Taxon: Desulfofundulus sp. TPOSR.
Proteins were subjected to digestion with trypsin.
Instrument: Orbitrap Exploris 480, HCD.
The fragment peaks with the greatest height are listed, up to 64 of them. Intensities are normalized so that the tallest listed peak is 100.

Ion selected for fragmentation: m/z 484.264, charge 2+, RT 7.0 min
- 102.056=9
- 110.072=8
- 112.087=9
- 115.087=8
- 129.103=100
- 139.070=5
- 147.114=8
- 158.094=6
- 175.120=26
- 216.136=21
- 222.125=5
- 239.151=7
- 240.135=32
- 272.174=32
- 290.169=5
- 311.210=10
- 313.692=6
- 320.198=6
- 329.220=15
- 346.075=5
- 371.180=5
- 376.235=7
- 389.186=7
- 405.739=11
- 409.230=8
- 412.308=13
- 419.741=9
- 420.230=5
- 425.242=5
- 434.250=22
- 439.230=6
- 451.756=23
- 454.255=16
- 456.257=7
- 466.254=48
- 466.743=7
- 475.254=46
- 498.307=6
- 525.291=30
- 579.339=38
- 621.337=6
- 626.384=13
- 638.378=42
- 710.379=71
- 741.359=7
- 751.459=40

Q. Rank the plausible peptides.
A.
  EKMLGHPR	very high

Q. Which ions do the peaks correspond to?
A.
102.056,a1
110.072,Imm-H
112.087,Imm-R-NH3
158.094,y1-NH3
175.120,y1
240.135,b2-H2O
272.174,y2
290.169,y5^2
371.180,b3-H2O
389.186,b3
409.230,y3
419.741,y7^2
466.254,y4
475.254,precursor-H2O^2
579.339,y5
710.379,y6

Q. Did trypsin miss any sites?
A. 1, after K2.